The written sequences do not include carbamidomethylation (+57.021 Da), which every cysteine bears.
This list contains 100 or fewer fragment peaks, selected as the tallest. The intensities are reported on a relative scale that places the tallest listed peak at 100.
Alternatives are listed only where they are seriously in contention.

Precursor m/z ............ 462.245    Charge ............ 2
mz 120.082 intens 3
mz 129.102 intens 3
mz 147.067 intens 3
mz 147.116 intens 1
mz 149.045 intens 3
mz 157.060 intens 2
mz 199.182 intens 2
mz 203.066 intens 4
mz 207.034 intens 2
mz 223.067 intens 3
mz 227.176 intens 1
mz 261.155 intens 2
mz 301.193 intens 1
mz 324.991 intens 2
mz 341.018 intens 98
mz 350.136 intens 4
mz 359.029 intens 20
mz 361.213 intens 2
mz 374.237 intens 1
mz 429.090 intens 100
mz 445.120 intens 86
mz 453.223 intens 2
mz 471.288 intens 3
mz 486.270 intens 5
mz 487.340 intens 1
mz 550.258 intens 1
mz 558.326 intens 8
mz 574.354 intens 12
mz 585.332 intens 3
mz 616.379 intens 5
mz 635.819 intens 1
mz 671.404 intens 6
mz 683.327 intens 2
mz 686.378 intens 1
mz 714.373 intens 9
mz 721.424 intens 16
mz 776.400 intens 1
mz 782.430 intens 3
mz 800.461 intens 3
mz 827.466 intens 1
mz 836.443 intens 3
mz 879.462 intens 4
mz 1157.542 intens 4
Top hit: SDFISINK
ID confidence: 90%
Other contenders: none
Mods: none | Chemical formula: C41H66N10O14 | Calculated mass: 922.4760 Da | Bonds covered: 5 of 7 | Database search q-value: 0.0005 | Precursor neutral mass: 922.475 Da
Explained peaks:
120.082: immonium F
129.102: y(1)-H2O
203.066: b(2)
261.155: y(2)
350.136: b(3)
361.213: y(6)(2+)
374.237: y(3)
550.258: b(5)
574.354: y(5)
721.424: y(6)
836.443: y(7)

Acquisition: Sample origin: Sus scrofa domesticus. Conditions of this sample: material: spermatozoa. Digestion: trypsin. Measurements were performed with TripleTOF 5600 as the instrument.